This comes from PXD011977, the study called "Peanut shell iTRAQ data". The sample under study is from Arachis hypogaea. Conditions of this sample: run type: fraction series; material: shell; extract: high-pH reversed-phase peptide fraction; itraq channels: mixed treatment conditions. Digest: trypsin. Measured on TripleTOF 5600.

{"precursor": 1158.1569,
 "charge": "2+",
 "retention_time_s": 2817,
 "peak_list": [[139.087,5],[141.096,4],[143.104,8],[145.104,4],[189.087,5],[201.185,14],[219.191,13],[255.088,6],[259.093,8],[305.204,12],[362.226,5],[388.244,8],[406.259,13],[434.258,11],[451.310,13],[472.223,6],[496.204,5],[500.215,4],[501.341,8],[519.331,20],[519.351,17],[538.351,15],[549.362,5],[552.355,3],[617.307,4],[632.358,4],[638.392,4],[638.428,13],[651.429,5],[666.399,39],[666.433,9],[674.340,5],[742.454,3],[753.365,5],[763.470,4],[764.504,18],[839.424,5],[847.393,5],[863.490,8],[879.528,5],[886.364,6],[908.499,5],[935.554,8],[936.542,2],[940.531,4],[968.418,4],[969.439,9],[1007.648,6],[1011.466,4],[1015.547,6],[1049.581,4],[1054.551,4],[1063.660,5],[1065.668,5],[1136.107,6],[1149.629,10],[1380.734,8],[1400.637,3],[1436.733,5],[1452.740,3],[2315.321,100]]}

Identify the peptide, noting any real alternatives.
{"[+304.2054]-TLFPTASDDALDLLSK[+304.2054]": "99%"}

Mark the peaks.
406.259 -> b(1); 451.310 -> y(1); 501.341 -> b(2)-H2O; 519.351 -> b(2); 538.351 -> y(2); 638.428 -> a(3); 651.429 -> y(3); 666.399 -> b(3); 763.470 -> b(4); 764.504 -> y(4); 879.528 -> y(5); 935.554 -> b(6); 1063.660 -> y(7); 1149.629 -> prec-NH3^2+; 1380.734 -> y(10); 1436.733 -> b(11)

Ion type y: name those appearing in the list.
y1, y2, y3, y4, y5, y7 and y10.

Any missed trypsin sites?
It has none.

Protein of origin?
Protein kinase domain-containing protein (Ahy_A03g010754, A0A445DND9), residues 258 to 273 (shared; other genes: 1).